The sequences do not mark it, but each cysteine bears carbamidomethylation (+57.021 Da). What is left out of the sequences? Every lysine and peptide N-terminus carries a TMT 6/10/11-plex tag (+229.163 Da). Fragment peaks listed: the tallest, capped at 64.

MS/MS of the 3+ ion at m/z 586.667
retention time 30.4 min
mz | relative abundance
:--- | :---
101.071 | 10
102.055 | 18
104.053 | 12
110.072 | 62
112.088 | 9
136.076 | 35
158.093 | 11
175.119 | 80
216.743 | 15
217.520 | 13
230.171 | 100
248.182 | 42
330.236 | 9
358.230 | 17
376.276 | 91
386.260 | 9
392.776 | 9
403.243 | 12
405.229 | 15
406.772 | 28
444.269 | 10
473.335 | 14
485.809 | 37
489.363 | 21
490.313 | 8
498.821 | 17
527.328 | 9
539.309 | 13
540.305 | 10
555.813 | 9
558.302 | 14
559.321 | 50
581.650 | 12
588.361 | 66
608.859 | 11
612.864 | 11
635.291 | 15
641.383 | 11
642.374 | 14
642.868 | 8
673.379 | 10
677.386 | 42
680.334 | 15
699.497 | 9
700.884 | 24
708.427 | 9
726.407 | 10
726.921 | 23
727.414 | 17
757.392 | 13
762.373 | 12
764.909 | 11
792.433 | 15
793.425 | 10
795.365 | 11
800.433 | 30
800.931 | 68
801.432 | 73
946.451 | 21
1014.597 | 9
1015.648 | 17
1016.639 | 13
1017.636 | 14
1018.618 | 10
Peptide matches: {"GAPKPSPMEVMR": "99%"}
PTMs: only the fixed ones
Calculated mass: 1756.9734 Da
Bonds covered: 7 of 11
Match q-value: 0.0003
Measured neutral mass: 1756.979 Da
Order not shown by the fragments: G1-A2, P3-K4, P5-S6, P7-M8
Peak assignments: 175.119 = y1 | 405.229 = y3 | 762.373 = y6 | 946.451 = y8 | 700.884 = y10^2+ | 358.230 = b2 | 406.772 = b4^2+ | 498.821 = b6^2+ | 612.864 = b8^2+ | 677.386 = b9^2+ | 726.921 = b10^2+ | 792.433 = b11^2+ | 158.093 = y1-17 | 330.236 = a2 | 102.055 = imm. E | 104.053 = imm. M | 112.088 = imm. R-17 | 230.171 = whole tag

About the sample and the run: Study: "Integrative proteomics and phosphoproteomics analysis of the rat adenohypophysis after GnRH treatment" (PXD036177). Source organism: Rattus norvegicus. Sample conditions: material: adenohypophysis; multiplexed conditions: negative control and GnRH (gonadorelin) treated. Proteins were digested with trypsin. Peptides were fragmented with HCD and the spectra were recorded on Q Exactive HF.